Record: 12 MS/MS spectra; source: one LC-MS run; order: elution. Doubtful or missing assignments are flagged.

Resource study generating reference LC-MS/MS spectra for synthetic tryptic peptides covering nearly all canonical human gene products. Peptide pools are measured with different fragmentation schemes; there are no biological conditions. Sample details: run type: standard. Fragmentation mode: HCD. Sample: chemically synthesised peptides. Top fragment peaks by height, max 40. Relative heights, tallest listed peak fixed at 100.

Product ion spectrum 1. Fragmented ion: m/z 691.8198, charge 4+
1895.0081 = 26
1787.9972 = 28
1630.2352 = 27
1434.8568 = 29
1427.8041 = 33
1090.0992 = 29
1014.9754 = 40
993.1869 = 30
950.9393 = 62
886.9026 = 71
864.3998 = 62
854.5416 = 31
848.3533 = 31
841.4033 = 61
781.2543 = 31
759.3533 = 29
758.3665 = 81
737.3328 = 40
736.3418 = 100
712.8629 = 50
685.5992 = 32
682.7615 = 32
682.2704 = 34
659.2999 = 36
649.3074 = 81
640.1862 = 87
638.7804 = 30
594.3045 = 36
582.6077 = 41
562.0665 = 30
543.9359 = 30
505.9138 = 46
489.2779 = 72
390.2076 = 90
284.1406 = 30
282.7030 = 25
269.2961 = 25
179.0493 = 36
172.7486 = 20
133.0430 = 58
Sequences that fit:
#1 AQQTGTRGHIHPAC(+57.02)PC(+57.02)QQSC(+57.02)VGASR	strong, 90%
Mods: carbamidomethylation on C14, carbamidomethylation on C16 and carbamidomethylation on C20
Error: +0.0 ppm
Annotated peaks: 390.21 -> y4 | 489.28 -> y5 | 649.31 -> y6 | 736.34 -> y7 | 864.40 -> y8 | 594.30 -> b11++ | 758.37 -> b14++ | 505.91 -> b14+++ | 886.90 -> b16++ | 950.94 -> b17++ | 1014.98 -> b18++ | 133.04 -> imm. C(cam)

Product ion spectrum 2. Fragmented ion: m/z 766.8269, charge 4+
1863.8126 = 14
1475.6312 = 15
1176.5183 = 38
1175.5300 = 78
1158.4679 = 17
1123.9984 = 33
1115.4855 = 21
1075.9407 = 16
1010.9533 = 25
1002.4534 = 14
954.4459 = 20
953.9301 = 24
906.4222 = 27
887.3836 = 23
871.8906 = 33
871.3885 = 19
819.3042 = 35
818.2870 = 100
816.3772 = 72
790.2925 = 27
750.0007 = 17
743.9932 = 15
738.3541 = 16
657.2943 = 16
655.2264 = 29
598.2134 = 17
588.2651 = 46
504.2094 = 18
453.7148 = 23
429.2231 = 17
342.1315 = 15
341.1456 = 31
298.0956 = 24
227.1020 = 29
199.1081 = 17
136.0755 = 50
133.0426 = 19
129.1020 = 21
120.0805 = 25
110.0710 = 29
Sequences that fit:
#1 C(+57.02)HGQDGYPENFQGVYHPGDNRSC(+57.02)NQK	strong, 90%
Mods: carbamidomethylation on C1 and carbamidomethylation on C23
Error: +1.6 ppm
Annotated peaks: 906.42 -> y7 | 453.71 -> y7++ | 1175.53 -> y10 | 588.27 -> y10++ | 1475.63 -> y12 | 816.38 -> y14++ | 953.93 -> y16++ | 1010.95 -> y17++ | 1124.00 -> y19++ | 298.10 -> b2 | 598.21 -> b5 | 655.23 -> b6 | 818.29 -> b7 | 129.10 -> y1-H2O | 871.39 -> y15-H2O++ | 871.89 -> y15-NH3++ | 1002.45 -> y17-NH3++ | 1115.49 -> y19-NH3++ | 133.04 -> a1 | 790.29 -> a7 | 199.11 -> internal PE-CO | 227.10 -> internal PE | 341.15 -> internal PEN | 504.21 -> internal YPEN | 110.07 -> imm. H | 120.08 -> imm. F | 136.08 -> imm. Y

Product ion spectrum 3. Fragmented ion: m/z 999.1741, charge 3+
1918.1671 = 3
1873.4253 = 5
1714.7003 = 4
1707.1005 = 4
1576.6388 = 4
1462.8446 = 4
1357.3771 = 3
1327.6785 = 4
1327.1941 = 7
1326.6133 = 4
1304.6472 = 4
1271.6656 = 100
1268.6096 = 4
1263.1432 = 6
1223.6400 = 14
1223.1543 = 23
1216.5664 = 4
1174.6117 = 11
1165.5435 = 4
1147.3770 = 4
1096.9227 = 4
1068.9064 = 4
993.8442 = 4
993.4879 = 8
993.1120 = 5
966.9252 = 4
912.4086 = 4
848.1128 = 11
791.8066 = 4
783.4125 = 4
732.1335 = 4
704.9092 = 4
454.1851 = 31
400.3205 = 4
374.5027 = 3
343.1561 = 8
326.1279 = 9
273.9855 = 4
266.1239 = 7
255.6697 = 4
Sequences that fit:
#1 MGHQPPPPTQQHSIIDNSLSLKTPSER	weak, 60%
Annotated peaks: 1174.61 -> y21++ | 1271.67 -> y23++ | 326.13 -> b3 | 454.19 -> b4 | 1263.14 -> y23-NH3++ | 993.49 -> prec-NH3+++ | 266.12 -> internal HQ

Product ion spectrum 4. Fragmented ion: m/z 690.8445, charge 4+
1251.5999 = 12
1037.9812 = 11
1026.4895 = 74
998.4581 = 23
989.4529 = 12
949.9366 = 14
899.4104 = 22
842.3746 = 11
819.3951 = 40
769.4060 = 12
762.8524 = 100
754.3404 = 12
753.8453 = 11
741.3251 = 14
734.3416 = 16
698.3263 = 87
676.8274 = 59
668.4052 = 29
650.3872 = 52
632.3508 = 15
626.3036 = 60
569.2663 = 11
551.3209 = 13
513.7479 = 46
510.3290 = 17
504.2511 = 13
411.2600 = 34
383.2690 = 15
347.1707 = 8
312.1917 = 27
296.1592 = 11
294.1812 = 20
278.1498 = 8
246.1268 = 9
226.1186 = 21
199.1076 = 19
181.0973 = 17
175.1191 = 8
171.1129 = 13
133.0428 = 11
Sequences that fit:
#1 PTLVVGTPPTC(+57.02)LGDTPQPC(+57.02)HKNSQR	very strong, 99%
Mods: carbamidomethylation on C11 and carbamidomethylation on C19
Error: +0.2 ppm
Annotated peaks: 175.12 -> y1 | 504.25 -> y4 | 632.35 -> y5 | 769.41 -> y6 | 1026.49 -> y8 | 513.75 -> y8++ | 1251.60 -> y10 | 626.30 -> y10++ | 676.83 -> y11++ | 734.34 -> y12++ | 762.85 -> y13++ | 819.40 -> y14++ | 899.41 -> y15++ | 949.94 -> y16++ | 998.46 -> y17++ | 698.33 -> y18+++ | 199.11 -> b2 | 312.19 -> b3 | 411.26 -> b4 | 510.33 -> b5 | 569.27 -> y9-NH3++ | 753.85 -> y13-H2O++ | 754.34 -> y13-NH3++ | 989.45 -> y17-H2O++ | 1037.98 -> y18-H2O++ | 181.10 -> b2-H2O | 294.18 -> b3-H2O | 650.39 -> b7-H2O | 171.11 -> a2 | 226.12 -> internal PQ | 278.15 -> internal TPP-H2O | 296.16 -> internal TPP | 133.04 -> imm. C(cam)

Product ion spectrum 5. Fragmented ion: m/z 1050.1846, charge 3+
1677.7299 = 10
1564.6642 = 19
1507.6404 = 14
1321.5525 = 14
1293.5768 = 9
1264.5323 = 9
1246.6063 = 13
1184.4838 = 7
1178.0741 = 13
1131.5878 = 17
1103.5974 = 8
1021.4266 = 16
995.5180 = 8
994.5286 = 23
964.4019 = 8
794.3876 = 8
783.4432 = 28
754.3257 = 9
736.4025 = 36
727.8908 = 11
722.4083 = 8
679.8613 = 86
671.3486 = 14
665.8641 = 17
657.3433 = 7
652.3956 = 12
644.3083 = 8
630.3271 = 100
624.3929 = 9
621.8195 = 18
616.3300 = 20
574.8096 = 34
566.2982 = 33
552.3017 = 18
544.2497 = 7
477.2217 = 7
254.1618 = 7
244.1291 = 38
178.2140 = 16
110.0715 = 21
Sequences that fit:
#1 PRLWVMPNHQVLLGPEEDQDHIYHPQ	very strong, 99%
Mods: none
Error: -0.9 ppm
Annotated peaks: 244.13 -> y2 | 544.25 -> y4 | 657.34 -> y5 | 794.39 -> y6 | 1507.64 -> y12 | 754.33 -> y12++ | 1564.66 -> y13 | 1677.73 -> y14 | 254.16 -> b2 | 652.40 -> b5 | 783.44 -> b6 | 994.53 -> b8 | 1131.59 -> b9 | 566.30 -> b9++ | 630.33 -> b10++ | 679.86 -> b11++ | 736.40 -> b12++ | 1178.07 -> b20++ | 1246.61 -> b21++ | 1264.53 -> y10-NH3 | 621.82 -> b10-NH3++ | 671.35 -> b11-NH3++ | 727.89 -> b12-NH3++ | 1103.60 -> a9 | 477.22 -> internal PNHQ | 110.07 -> imm. H

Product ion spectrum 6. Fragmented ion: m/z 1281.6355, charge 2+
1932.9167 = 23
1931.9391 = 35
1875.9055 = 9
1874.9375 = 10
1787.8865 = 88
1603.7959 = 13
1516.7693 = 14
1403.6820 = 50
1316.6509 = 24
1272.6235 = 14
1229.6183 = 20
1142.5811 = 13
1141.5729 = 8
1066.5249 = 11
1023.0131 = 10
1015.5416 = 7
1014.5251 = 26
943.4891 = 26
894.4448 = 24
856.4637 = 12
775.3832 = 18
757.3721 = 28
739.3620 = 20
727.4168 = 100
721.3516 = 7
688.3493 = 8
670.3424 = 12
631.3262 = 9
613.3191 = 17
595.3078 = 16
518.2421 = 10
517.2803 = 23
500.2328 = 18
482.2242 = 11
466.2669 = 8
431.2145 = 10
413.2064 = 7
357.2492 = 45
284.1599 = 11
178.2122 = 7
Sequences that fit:
#1 TSIESLGSPSSLSSSQASEPLC(+57.02)PLK	very strong, 99%
Mods: carbamidomethylation on C22
Error: +1.3 ppm
Annotated peaks: 357.25 -> y3 | 517.28 -> y4 | 727.42 -> y6 | 856.46 -> y7 | 943.49 -> y8 | 1014.53 -> y9 | 1142.58 -> y10 | 1229.62 -> y11 | 1316.65 -> y12 | 1403.68 -> y13 | 1516.77 -> y14 | 1603.80 -> y15 | 1787.89 -> y17 | 894.44 -> y17++ | 1931.94 -> y19 | 1023.01 -> y20++ | 1066.52 -> y21++ | 431.21 -> b4 | 518.24 -> b5 | 631.33 -> b6 | 688.35 -> b7 | 775.38 -> b8 | 1932.92 -> b20 | 284.16 -> b3-H2O | 413.21 -> b4-H2O | 500.23 -> b5-H2O | 613.32 -> b6-H2O | 670.34 -> b7-H2O | 757.37 -> b8-H2O | 1141.57 -> b12-H2O | 1272.62 -> prec-H2O++

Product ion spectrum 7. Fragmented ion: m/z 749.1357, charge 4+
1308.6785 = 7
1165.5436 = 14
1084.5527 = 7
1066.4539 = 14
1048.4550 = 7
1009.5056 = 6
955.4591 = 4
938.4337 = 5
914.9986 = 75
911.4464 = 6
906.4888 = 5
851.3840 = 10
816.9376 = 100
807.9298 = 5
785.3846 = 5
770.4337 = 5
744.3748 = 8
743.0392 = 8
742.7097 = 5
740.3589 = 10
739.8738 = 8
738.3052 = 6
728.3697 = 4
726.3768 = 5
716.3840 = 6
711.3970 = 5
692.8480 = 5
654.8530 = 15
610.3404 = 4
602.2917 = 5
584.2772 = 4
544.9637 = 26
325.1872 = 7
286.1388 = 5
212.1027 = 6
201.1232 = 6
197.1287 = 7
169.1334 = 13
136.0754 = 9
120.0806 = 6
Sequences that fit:
#1 DGLSSYDLSQVPVPNLPAGVHEAGKSVEK	strong, 90%
Mods: none
Error: -0.2 ppm
Annotated peaks: 1308.68 -> y13 | 654.85 -> y13++ | 711.40 -> y14++ | 816.94 -> y16++ | 544.96 -> y16+++ | 915.00 -> y18++ | 610.34 -> y18+++ | 286.14 -> b3 | 738.31 -> b7 | 851.38 -> b8 | 1066.45 -> b10 | 1165.54 -> b11 | 807.93 -> y16-H2O++ | 906.49 -> y18-NH3++ | 1048.46 -> b10-H2O | 169.13 -> internal VP-CO | 197.13 -> internal VP | 201.12 -> internal LS | 212.10 -> internal PN | 325.19 -> internal QVP | 136.08 -> imm. Y

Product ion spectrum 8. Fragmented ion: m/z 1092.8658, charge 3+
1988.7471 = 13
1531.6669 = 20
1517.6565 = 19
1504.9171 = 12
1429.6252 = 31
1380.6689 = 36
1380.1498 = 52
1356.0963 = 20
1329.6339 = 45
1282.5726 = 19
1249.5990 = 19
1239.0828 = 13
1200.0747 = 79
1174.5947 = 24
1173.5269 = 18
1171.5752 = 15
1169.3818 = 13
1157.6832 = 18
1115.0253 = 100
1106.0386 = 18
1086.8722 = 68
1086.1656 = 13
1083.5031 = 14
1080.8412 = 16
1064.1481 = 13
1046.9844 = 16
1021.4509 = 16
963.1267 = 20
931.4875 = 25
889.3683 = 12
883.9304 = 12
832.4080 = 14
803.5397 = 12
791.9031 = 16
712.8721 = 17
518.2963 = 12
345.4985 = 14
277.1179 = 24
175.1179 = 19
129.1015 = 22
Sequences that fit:
#1 EFLKTC(+57.02)VGLPFSAEDSAHIQDHYTLLER	strong, 90%
Mods: carbamidomethylation on C6
Error: -5.0 ppm
Annotated peaks: 175.12 -> y1 | 931.49 -> y7 | 1174.59 -> y9 | 712.87 -> y11++ | 791.90 -> y13++ | 1115.03 -> y19++ | 1171.58 -> y20++ | 1200.07 -> y21++ | 1249.60 -> y22++ | 1329.63 -> y23++ | 1380.15 -> y24++ | 277.12 -> b2 | 518.30 -> b4 | 1106.04 -> y19-H2O++ | 1086.87 -> prec-H2O+++

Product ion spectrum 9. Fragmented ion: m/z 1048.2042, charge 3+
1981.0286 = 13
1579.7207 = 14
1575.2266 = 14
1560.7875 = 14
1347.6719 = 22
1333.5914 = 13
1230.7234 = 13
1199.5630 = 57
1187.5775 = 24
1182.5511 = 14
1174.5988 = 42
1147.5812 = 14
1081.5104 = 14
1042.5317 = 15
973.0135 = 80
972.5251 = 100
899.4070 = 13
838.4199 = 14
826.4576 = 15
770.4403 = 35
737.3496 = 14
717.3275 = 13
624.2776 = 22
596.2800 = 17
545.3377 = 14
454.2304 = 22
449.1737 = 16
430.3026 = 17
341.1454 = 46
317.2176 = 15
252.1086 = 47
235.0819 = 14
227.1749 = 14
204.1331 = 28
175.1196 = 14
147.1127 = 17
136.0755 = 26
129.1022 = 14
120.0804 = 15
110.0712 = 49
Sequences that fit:
#1 HNSDGIITFVDPRC(+57.02)ISVIGYQPQDLLGK	strong, 90%
Mods: carbamidomethylation on C14
Error: -0.3 ppm
Annotated peaks: 147.11 -> y1 | 204.13 -> y2 | 317.22 -> y3 | 430.30 -> y4 | 545.34 -> y5 | 770.44 -> y7 | 972.53 -> y17++ | 252.11 -> b2 | 624.28 -> b6 | 737.35 -> b7 | 838.42 -> b8 | 1199.56 -> b11 | 129.10 -> y1-H2O | 235.08 -> b2-NH3 | 1182.55 -> b11-NH3 | 596.28 -> a6 | 1042.53 -> prec-NH3+++ | 227.17 -> internal II | 341.15 -> internal PQD | 454.23 -> internal PQDL | 110.07 -> imm. H | 120.08 -> imm. F | 136.08 -> imm. Y

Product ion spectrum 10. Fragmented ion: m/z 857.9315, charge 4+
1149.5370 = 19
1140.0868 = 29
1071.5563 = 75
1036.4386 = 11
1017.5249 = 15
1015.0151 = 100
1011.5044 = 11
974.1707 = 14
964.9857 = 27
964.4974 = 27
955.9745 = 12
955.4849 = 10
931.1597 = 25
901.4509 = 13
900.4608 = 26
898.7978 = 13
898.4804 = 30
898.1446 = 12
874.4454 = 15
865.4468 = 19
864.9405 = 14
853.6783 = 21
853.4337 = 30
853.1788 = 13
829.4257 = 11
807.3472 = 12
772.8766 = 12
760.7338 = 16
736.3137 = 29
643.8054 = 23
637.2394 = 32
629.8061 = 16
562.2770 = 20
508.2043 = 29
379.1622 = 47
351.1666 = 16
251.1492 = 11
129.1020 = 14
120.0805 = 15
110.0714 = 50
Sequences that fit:
#1 LEHEEVATQLHLTQAALQQVLNERDGLC(+57.02)GR	strong, 90%
Mods: carbamidomethylation on C28
Error: -8.7 ppm
Annotated peaks: 562.28 -> y5 | 772.88 -> y13++ | 829.43 -> y14++ | 864.94 -> y15++ | 900.46 -> y16++ | 964.50 -> y17++ | 1015.02 -> y18++ | 1071.56 -> y19++ | 1140.09 -> y20++ | 898.14 -> y24+++ | 931.16 -> y25+++ | 974.17 -> y26+++ | 955.48 -> y17-H2O++ | 955.97 -> y17-NH3++ | 853.43 -> prec-H2O++++ | 853.68 -> prec-NH3++++ | 251.15 -> internal LH | 110.07 -> imm. H | 865.45 -> y15++ 13C | 898.48 -> y24+++ 13C

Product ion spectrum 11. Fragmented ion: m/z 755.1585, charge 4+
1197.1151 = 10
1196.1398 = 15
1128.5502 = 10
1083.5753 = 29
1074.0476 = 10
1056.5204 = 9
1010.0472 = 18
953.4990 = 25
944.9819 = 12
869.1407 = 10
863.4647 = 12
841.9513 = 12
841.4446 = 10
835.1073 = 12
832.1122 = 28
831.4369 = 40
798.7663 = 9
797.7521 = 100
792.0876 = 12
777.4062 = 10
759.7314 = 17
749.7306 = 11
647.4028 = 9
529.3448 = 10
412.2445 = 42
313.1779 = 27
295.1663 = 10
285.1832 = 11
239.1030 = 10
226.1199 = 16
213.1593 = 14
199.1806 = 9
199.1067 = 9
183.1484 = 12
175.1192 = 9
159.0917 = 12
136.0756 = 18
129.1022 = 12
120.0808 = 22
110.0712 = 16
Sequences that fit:
#1 LSIVLTPQFLSHDQSQLTKELQQHVK	strong, 90%
Mods: none
Error: -9.8 ppm
Annotated peaks: 841.44 -> y14++ | 953.50 -> y16++ | 1010.05 -> y17++ | 1083.58 -> y18++ | 1196.14 -> y20++ | 797.75 -> y20+++ | 831.44 -> y21+++ | 869.14 -> y22+++ | 129.10 -> y1-H2O | 863.46 -> y7-H2O | 944.98 -> y16-NH3++ | 213.16 -> internal IV | 226.12 -> internal PQ | 110.07 -> imm. H | 120.08 -> imm. F | 841.95 -> y14++ 13C

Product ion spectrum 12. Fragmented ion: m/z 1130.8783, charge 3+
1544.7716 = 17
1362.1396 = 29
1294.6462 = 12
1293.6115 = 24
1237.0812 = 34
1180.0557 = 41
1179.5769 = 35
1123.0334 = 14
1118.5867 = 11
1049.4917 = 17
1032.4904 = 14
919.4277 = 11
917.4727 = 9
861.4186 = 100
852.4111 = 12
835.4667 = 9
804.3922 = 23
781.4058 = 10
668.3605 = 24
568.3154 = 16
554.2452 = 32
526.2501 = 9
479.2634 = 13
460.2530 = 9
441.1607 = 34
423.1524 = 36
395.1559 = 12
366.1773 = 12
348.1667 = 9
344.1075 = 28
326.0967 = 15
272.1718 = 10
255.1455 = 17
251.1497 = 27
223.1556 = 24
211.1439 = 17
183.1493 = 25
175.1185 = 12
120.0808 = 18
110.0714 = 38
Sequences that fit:
#1 EQSPLLHLDLFNFDC(+57.02)PEAEGSRYVLTSPR	strong, 90%
Mods: carbamidomethylation on C15
Error: -6.5 ppm
Annotated peaks: 175.12 -> y1 | 272.17 -> y2 | 460.25 -> y4 | 835.47 -> y7 | 568.32 -> y10++ | 781.41 -> y14++ | 861.42 -> y15++ | 1049.49 -> y18++ | 1123.03 -> y19++ | 1179.58 -> y20++ | 1237.08 -> y21++ | 1293.61 -> y22++ | 1362.14 -> y23++ | 668.36 -> b6 | 255.15 -> y2-NH3 | 1118.59 -> y10-NH3 | 1544.77 -> y14-NH3 | 852.41 -> y15-H2O++ | 183.15 -> internal PL-CO | 211.14 -> internal PL | 223.16 -> internal LH-CO | 251.15 -> internal LH | 366.18 -> internal HLD | 479.26 -> internal LHLD | 110.07 -> imm. H | 120.08 -> imm. F